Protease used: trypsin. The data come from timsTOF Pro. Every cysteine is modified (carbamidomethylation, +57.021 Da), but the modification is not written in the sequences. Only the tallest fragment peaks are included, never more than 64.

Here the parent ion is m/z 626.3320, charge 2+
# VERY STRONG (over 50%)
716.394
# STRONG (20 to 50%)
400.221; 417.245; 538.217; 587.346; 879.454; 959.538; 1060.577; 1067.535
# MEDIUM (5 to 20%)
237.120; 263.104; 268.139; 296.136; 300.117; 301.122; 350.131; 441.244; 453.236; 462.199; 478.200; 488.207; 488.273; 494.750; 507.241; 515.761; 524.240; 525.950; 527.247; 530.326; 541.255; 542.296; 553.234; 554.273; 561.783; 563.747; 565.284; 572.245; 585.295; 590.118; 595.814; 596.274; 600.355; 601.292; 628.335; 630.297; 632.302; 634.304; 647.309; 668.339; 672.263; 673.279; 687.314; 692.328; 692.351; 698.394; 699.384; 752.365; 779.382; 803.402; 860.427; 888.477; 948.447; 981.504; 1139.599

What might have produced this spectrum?
#1 IASTYEGIQAAK, 99%

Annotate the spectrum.
y(7) (716.394), y(10) (1067.535), y(8) (879.454), y(4) (417.245), y(4)-NH3 (400.221), y(6) (587.346), y(5) (530.326), int(YEG) (350.131), b(6)-H2O (647.309)

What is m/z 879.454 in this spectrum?
m/z 879.454 is y(8): the last 8 residues (YEGIQAAK), charge 1+.

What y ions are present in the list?
y4, y5, y6, y7, y8 and y10.

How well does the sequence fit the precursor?
A theoretical m/z of 626.3326 puts the error at -1.0 ppm.